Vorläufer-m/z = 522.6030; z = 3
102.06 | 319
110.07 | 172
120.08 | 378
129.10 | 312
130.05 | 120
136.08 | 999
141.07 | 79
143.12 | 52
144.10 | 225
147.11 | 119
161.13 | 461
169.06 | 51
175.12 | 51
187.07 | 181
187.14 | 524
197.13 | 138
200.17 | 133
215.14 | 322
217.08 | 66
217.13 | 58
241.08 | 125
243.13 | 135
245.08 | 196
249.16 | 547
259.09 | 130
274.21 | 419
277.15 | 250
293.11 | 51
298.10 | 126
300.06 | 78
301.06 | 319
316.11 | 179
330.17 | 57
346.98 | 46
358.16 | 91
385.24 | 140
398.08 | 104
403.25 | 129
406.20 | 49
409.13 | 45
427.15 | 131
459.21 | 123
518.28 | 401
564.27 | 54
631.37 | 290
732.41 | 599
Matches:
1. YLEGEEITIDELK[+14.0157], about even
2. YLEGEEITIDE[+14.0157]LK, less likely
The peaks do not settle the modification site.
Identified fragments for the first candidate:
  102.06 Imm-E
  136.08 Imm-Y
  143.12 y1-H2O
  144.10 y1-NH3
  161.13 y1
  169.06 int. EG-H2O
  187.07 int. EG
  187.14 int. IT-CO
  197.13 int. IT-H2O
  215.14 int. IT
  217.08 int. DE-CO
  241.08 int. EE-H2O
  243.13 int. LE
  245.08 int. DE
  249.16 a2
  259.09 int. EE
  274.21 y2
  277.15 b2
  298.10 int. EGE-H2O
  316.11 int. EGE
  330.17 int. TID
  358.16 int. IDE
  385.24 y3-H2O
  403.25 y3
  406.20 b3
  459.21 int. TIDE
  518.28 y4
  631.37 y5
  732.41 y6

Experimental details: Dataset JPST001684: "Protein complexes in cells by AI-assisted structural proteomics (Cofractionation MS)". Taxonomy: Bacillus subtilis subsp. subtilis str. 168. The sample: strain: 168. The digest was prepared with trypsin. MS instrument: Q Exactive.